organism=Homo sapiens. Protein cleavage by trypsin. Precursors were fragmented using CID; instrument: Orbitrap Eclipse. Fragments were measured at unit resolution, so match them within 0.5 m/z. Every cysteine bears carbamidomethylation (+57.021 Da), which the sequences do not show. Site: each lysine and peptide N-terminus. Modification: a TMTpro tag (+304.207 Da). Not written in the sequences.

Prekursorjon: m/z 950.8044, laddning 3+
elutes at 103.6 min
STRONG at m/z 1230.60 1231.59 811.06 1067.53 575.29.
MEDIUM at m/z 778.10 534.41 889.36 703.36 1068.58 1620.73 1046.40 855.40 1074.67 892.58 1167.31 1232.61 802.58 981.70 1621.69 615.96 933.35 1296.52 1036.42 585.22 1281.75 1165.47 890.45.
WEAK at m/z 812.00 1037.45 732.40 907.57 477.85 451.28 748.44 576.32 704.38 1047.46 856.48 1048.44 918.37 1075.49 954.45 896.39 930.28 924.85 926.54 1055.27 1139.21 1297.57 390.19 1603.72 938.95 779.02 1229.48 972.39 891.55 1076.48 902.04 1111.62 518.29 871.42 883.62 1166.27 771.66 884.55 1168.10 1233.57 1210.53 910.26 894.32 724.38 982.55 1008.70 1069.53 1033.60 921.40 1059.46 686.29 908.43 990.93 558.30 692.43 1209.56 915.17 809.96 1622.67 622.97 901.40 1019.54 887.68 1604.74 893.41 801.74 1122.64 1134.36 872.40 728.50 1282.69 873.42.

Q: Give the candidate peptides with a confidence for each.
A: SWGGYVLYPQVMEFWQGQTNR
Certainty: 0.99

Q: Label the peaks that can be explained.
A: 390.19 (y3), 477.85 (b6^2+), 518.29 (y4), 534.41 (b7^2+), 575.29 (y5), 576.32 (y5 isotope), 615.96 (b8^2+), 686.29 (y6-NH3), 692.43 (b4), 703.36 (y6), 704.38 (y6 isotope), 778.10 (b11^2+), 811.06 (y13^2+), 855.40 (b5), 856.48 (b5 isotope), 871.42 (y7-H2O), 889.36 (y7), 890.45 (y7 isotope), 892.58 (y14^2+), 954.45 (b6), 981.70 (b14^2+), 1036.42 (y8), 1067.53 (b7), 1068.58 (b7 isotope), 1074.67 (b15^2+), 1165.47 (y9), 1166.27 (y9 isotope), 1167.31 (b17^2+), 1230.60 (b8), 1231.59 (b8 isotope), 1281.75 (b19^2+), 1296.52 (y10), 1297.57 (y10 isotope), 1603.72 (y13-NH3), 1604.74 (y13-NH3 isotope), 1620.73 (y13), 1621.69 (y13 isotope)

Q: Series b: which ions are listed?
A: b4, b5, b6, b7, b8, b11, b14, b15, b17 and b19.

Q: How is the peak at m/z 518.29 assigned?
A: The peak at m/z 518.29 comes from y4, that is, the last 4 residues (QTNR), charge 1+.